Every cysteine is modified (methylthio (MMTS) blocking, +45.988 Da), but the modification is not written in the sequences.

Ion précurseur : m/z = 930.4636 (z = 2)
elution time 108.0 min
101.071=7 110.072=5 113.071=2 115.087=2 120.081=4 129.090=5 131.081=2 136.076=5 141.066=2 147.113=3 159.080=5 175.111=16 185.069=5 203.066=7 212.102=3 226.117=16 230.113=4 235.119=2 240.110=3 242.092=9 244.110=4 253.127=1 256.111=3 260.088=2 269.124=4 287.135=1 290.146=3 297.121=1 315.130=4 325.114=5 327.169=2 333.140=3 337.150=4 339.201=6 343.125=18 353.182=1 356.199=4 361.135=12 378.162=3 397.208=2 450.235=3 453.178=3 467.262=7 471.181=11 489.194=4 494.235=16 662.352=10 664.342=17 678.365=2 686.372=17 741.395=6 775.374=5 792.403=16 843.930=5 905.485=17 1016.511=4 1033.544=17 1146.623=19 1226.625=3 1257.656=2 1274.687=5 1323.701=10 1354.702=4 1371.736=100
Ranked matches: {"DSGTQPQLQIQGIGFDR": "very strong"}
Theoretical neutral mass: 1858.9173 Da; Bond coverage: 12 of 16; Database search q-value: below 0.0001; Measured neutral mass: 1858.913 Da
Assignments:
mz,ion
1371.74,y12
1146.62,y10
343.13,b4-H2O
905.49,y8
1033.54,y9
664.34,y6
686.37,y12++
494.24,y4
226.12,internal QP
792.40,y7
361.14,b4
471.18,b5-H2O
467.26,internal QPQL
101.07,imm(Q)
203.07,b2
339.20,internal PQL
741.40,y13-H2O++
1274.69,y11
775.37,y7-NH3
1354.70,y12-NH3
269.12,internal GTQ-H2O
1016.51,y9-NH3
489.19,b5
230.11,internal TQ
120.08,imm(F)
290.15,y2
333.14,a4
212.10,internal TQ-H2O
260.09,b3
1257.66,y11-NH3
287.14,internal GTQ

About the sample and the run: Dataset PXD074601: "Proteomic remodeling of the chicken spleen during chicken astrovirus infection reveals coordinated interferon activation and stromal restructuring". The sample analysed here came from Gallus gallus. Conditions of this sample: strain: specific-pathogen-free White Leghorn; material: spleen; time: 4 days post-infection. Proteolysis: trypsin. The data come from Q Exactive.